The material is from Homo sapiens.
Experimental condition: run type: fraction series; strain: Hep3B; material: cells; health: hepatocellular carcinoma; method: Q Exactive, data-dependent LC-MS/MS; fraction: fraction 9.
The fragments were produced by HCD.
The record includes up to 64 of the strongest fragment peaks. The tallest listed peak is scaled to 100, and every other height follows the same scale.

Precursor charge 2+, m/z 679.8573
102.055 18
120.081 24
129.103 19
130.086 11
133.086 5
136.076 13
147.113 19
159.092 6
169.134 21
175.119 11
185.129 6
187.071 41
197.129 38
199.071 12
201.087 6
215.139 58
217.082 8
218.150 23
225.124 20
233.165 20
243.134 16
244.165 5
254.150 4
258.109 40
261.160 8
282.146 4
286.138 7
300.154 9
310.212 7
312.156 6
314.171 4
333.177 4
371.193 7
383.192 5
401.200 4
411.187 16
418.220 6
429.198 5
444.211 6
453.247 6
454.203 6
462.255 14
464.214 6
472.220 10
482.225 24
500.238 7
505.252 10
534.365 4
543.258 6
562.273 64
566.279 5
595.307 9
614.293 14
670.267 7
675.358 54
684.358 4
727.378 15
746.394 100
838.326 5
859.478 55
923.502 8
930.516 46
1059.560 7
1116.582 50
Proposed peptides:
- ELGEALALGSGWR, 0.99
Modified residues: none
Cleavages seen: 10 of 12
Source protein: U8 snoRNA-decapping enzyme (NUDT16, Q96DE0)
Protein positions: 8-20
Protein's organism: Homo sapiens
Precursor neutral mass: 1357.700 Da
Order not shown by the fragments: E1-L2, G11-W12
Peak identities:
102.055  a1
159.092  imm W
175.119  y1
185.129  AL internal
187.071  GE internal
201.087  EA internal
215.139  a2
225.124  b2-H2O
243.134  b2
258.109  GEA internal
282.146  b3-H2O
300.154  b3
314.171  EAL internal
371.193  LGEA internal
401.200  a4
411.187  b4-H2O
418.220  y3
429.198  b4
482.225  b5-H2O
500.238  b5
505.252  y4
562.273  y5
595.307  b6-H2O
675.358  y6
684.358  b7
746.394  y7
859.478  y8
930.516  y9
1059.560  y10
1116.582  y11